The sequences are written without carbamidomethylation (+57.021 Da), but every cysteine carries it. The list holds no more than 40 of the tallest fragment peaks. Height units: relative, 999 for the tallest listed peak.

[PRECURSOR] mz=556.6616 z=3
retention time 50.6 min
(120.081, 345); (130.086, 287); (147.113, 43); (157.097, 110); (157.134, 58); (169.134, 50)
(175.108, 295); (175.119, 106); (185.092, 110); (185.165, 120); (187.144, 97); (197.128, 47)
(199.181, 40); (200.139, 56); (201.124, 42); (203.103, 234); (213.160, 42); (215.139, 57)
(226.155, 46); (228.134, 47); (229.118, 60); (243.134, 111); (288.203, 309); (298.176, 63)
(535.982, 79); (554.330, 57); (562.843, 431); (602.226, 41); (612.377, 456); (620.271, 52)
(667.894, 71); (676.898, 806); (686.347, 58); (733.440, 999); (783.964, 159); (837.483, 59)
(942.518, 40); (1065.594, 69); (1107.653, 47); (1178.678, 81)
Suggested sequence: TTIEVPIRELVEIR
Certainty: 0.99
Also possible: none close
Bonds covered: 7 of 13
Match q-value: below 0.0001
Measured neutral mass: 1666.963 Da
Order not shown by the fragments: P6-E12
Annotated peaks:
internal VP-CO 169.134
a2 175.108
y1 175.119
b2-H2O 185.092
internal LV-CO 185.165
internal TI-CO 187.144
internal VP 197.128
internal EV-CO 201.124
b2 203.103
internal LV 213.160
internal TI 215.139
internal EV 229.118
internal IE 243.134
y2 288.203
b3-H2O 298.176
y9-NH3++ 554.330
y9++ 562.843
y10++ 612.377
y11-H2O++ 667.894
y11++ 676.898
y12++ 733.440
y13++ 783.964
y9-NH3 1107.653

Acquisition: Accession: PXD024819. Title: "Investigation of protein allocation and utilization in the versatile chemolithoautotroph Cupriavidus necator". This sample is of Cupriavidus necator H16 origin. Conditions of this sample: strain: H16 (DSM 428); genome: GCA_000009285.2; material: whole cells; setting: chemostat steady state; medium: minimal medium, ammonium limitation (fructose carbon source); dilution rate: 0.25 per hour. Proteolysis was carried out with trypsin. Instrument: Q Exactive HF; fragmentation: HCD.